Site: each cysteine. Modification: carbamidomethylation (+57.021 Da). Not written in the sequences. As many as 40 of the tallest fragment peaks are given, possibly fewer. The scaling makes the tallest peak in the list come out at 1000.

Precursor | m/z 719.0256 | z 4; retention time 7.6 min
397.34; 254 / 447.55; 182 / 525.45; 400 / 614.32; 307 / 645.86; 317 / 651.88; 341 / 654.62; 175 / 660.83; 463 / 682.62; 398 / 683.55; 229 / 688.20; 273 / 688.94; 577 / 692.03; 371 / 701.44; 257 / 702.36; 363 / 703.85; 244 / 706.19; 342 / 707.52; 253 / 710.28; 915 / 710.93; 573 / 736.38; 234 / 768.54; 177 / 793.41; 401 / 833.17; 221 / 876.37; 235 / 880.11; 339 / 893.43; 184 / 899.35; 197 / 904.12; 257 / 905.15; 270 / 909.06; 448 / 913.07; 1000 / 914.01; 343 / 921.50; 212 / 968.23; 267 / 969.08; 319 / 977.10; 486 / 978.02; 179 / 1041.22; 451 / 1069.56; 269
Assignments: y_7 2+ 397.34, b_9 2+ 525.45, y_16 3+ 651.88, b_16 3+ 660.83, y_12 2+ 688.20, y_6 736.38, y_13 2+ 768.54, y_7 793.41, y_14 2+ 833.17, y_8-H2O or y_22 3+ 876.37, y_23 3+ 905.15, y_15 2+ 913.07, b_8 921.50, y_16 2+ 977.10, b_17 2+ 1041.22, b_18 2+ 1069.56
Potential peptides:
1. CSMREGSLQCECEHNTTGPDCGKC | 99%
Monoisotopic mass: 2872.0761 Da | Mass error: -1.0 ppm | Cleavages seen: 9 of 23 | Protein match: Netrin-G2 (NTNG2, Q96CW9) | Residues: 296-319 | Taxon: Homo sapiens | Residues the ladder does not order: S2-L8, E13-T16, P19-C24

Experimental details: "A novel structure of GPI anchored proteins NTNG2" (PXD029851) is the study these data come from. The material is from Homo sapiens. The study examines which ethanolamine-phosphate on the GPI glycan (on the second or third mannose) bridges the GPI-anchored protein NTNG2. HA-tagged NTNG2 expressed in Expi293F cells was released by PI-PLC, purified, and its C-terminal GPI-linked peptide was characterised by LC-MS/MS. A single run is deposited. Proteins were cut into peptides with chymotrypsin. Spectra were acquired on LTQ Orbitrap Velos. Fragment m/z values are accurate only to about 0.5.